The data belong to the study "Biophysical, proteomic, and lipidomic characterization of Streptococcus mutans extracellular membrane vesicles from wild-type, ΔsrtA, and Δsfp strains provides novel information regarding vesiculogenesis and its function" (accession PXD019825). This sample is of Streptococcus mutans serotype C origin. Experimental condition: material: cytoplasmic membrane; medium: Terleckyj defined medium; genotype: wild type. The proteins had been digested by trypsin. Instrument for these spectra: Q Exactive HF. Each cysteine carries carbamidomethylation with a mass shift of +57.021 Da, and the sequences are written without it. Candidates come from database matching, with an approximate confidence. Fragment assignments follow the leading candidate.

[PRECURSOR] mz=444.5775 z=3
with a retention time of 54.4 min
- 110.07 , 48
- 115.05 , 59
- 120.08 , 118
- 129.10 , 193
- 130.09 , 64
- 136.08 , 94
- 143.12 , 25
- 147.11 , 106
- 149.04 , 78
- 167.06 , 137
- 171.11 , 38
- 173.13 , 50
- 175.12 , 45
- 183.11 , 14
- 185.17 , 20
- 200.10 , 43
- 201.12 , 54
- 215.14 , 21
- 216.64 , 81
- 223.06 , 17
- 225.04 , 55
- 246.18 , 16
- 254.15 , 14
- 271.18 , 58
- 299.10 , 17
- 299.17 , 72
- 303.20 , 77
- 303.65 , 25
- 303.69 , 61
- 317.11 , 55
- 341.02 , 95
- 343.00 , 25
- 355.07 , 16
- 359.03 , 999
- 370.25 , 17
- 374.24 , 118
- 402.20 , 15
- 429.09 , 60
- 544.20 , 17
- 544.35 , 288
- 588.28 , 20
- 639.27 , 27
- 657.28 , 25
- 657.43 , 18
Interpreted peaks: y1 +K = 147.11; y2 +V = 246.18; y3 +G = 303.20; y4 +A = 374.24; y6 +VA = 544.35; y7 +I = 657.43; b2 +GG = 115.05; b4 +SD = 317.11; y1-H2O = 129.10; y1-NH3 = 130.09; b4-H2O = 299.10; b8-H2O = 657.28; int. AAG = 200.10; int. VAAG = 299.17
Ranking:
* GGSDITGSIVAAGVK (confident, 99%)
Calculated mass: 1330.7092 Da | Precursor mass error: +1.1 ppm | Intensity explained: 33% | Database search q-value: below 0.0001 | Protein: Aspartokinase (IGS65_000050, A0AAX1K2Q1) | Location: 197-211